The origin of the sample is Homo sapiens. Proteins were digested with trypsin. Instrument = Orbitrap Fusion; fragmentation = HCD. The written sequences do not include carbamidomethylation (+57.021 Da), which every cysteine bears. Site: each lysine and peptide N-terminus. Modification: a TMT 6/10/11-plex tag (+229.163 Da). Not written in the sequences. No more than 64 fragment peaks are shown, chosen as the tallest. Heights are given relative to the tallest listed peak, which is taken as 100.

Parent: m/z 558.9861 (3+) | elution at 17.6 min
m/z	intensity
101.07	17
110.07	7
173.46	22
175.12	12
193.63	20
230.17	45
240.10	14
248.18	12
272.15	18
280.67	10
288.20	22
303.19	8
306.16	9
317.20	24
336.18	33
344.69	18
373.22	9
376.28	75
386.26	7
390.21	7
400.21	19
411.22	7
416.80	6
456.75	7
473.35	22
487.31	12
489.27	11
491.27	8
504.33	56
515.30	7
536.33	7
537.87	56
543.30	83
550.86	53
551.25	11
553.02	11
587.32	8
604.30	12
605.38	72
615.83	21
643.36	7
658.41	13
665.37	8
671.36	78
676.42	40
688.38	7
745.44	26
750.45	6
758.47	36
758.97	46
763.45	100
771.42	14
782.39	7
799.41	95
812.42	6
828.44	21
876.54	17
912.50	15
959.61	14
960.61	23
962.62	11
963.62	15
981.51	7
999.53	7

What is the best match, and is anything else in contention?
SPEQQLSATQK
Match probability: 99%

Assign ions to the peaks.
y5 = 763.45, b5 = 799.41, b3 = 543.30, b4 = 671.36, y1 = 376.28, y3 = 605.38, y2 = 504.33, intact tag = 230.17, y4 = 676.42, y5-H2O = 745.44, b1 = 317.20, imm. Q = 101.07, y6 = 876.54, b6 = 912.50, a5 = 771.42, y4-H2O = 658.41, y2-NH3 = 487.31, y5-H2O²⁺ = 373.22, y3²⁺ = 303.19, b7 = 999.53, b7-H2O = 981.51, a3 = 515.30, a4 = 643.36, a2 = 386.26, b5-NH3 = 782.39

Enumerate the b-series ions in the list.
b1, b3, b4, b5, b6 and b7.